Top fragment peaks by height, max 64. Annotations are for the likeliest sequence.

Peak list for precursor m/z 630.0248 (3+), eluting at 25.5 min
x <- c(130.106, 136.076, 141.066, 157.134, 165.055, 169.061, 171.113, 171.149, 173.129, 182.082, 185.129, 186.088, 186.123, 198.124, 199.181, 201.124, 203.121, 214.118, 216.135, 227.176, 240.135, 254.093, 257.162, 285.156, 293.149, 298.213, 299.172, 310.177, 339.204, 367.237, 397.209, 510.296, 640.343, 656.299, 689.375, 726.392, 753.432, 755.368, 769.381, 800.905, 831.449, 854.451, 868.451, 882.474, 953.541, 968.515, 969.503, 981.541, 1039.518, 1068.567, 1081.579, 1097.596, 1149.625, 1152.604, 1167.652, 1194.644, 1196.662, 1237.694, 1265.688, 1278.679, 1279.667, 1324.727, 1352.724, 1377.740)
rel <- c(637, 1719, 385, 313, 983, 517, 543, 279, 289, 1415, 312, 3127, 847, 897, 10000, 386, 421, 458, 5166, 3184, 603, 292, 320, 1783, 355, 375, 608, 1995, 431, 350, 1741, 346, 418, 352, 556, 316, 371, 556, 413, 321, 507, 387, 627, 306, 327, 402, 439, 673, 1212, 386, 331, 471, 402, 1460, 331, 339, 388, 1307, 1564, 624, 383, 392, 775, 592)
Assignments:
  182.082 y1
  310.177 y2
  397.209 y3
  510.296 y4
  1149.625 y10
  1278.679 y11
  1377.740 y12
  689.375 y12(2+)
  831.449 y15(2+)
  227.176 b2
  298.213 b3
  1265.688 b12
  293.149 y2-17
  199.181 a2
  1237.694 a12
  157.134 internal-IA-28
  173.129 internal-IS-28
  185.129 internal-IA
  186.088 internal-AN
  186.123 internal-NV-28
  198.124 internal-SK-18
  201.124 internal-IS
  214.118 internal-NV
  216.135 internal-SK
  285.156 internal-ANV
  299.172 internal-IAN
  136.076 Y immonium
Sequences that fit:
1) LIANVVEGRSPELISKY: 99%
Modified residues: none | Formula: C85H142N22O26 | Share of listed intensity explained: 69% | Backbone bonds with an ion: 10 of 16 | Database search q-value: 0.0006 | Source protein: Band 7 domain-containing protein (NITMOv2_1147, A0A0K2G9F0) | Protein positions: 95-111 | Species: Nitrospira moscoviensis

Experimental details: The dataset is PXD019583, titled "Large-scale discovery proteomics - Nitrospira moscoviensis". In terms of species, the sample is from Nitrospira moscoviensis. The proteins had been digested by chymotrypsin. Tandem mass spectra were obtained on Q Exactive.